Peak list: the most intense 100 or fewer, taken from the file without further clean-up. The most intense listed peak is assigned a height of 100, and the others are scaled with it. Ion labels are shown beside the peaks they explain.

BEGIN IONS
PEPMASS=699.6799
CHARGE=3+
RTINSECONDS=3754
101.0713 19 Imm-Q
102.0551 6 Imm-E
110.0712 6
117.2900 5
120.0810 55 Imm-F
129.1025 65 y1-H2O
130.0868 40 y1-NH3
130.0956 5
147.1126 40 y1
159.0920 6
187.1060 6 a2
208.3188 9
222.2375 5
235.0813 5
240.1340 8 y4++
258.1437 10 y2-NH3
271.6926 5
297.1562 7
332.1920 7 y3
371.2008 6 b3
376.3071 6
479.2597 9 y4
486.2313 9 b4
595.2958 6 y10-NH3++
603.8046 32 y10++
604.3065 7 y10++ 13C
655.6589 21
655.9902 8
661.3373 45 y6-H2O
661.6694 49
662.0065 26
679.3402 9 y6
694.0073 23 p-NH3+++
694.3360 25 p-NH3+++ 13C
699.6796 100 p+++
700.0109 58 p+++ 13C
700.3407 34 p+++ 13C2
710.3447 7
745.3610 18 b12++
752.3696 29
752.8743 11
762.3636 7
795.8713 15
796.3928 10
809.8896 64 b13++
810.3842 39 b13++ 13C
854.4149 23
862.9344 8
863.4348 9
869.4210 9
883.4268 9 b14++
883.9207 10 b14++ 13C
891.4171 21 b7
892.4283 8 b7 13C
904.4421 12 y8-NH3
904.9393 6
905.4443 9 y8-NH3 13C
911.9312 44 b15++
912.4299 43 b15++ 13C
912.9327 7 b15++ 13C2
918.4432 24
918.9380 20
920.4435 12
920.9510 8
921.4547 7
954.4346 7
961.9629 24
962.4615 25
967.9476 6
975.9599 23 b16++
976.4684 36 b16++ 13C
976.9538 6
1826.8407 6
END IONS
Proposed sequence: DVRDYLEERLEAEFGQK (secure)
Modified residues: none
Precursor mass error: +0.2 ppm
Explained intensity: 68%
Cleavages seen: 9 of 16
From protein: Selenocysteine lyase (SCLY, Q96I15)
Residues: 325-341
Species: Homo sapiens

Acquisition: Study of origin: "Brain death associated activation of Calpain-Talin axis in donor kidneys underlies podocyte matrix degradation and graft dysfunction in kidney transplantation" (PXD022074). The sample material stems from Homo sapiens. Sample details: run type: fraction series; material: kidney cortex biopsy, pooled; fraction: gel slice 14. The digestion used trypsin. For these measurements the instrument was Q Exactive HF.